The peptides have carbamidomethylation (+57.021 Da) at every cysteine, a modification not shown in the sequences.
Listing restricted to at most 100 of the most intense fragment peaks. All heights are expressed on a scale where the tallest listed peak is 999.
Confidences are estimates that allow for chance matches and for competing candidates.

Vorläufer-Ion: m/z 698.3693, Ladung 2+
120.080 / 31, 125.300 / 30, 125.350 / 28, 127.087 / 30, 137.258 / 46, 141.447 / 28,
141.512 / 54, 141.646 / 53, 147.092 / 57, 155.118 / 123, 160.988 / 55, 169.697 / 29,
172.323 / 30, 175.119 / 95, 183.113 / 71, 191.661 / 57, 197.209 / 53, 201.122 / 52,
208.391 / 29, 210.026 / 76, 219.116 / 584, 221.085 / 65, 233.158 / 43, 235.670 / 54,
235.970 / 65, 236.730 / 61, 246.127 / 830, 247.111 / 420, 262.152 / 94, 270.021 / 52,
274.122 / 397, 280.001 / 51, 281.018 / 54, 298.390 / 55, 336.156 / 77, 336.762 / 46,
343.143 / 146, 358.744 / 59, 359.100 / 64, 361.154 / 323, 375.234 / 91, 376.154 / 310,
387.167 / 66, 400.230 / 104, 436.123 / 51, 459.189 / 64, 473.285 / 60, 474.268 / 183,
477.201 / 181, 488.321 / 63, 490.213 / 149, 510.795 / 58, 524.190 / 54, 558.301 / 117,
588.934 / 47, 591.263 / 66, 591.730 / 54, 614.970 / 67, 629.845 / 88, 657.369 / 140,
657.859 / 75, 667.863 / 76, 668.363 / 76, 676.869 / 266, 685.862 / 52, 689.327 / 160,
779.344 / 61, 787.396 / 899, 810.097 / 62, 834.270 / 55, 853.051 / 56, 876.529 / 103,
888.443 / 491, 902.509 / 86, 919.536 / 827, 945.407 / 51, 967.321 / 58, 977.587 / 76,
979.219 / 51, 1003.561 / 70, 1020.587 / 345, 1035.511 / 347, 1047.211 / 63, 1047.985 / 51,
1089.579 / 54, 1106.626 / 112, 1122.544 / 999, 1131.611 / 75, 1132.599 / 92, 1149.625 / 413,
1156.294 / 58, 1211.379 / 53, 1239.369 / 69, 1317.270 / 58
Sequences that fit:
- M(+15.99)VETPYK(+43.01)LISR [strong]
Modifications: oxidation on M1 and carbamylation on K7
Theoretical neutral mass: 1394.7228 Da
Precursor error: +0.9 ppm
Share of listed intensity explained: 30%
Bonds covered: 7 of 10
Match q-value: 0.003
Protein: Phospho-2-dehydro-3-deoxyheptonate aldolase (aroF, A0A916NUH4)
Position in protein: 63-73
Protein's organism: Dehalococcoides mccartyi
Measured neutral mass: 1394.724 Da
Fragment ions:
175.119  y1
183.113  b2-64
219.116  a2
247.111  b2
262.152  y2
375.234  y3
376.154  b3
459.189  b4-18
477.201  b4
488.321  y4
510.795  y8^2
902.509  y7-17
919.536  y7
1003.561  y8-17
1020.587  y8
1131.611  y9-18
1132.599  y9-17
1149.625  y9

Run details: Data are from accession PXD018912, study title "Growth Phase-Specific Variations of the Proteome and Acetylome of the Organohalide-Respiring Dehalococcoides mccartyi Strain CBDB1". The sample was prepared from Dehalococcoides mccartyi CBDB1. Enzymatic digestion was performed using trypsin.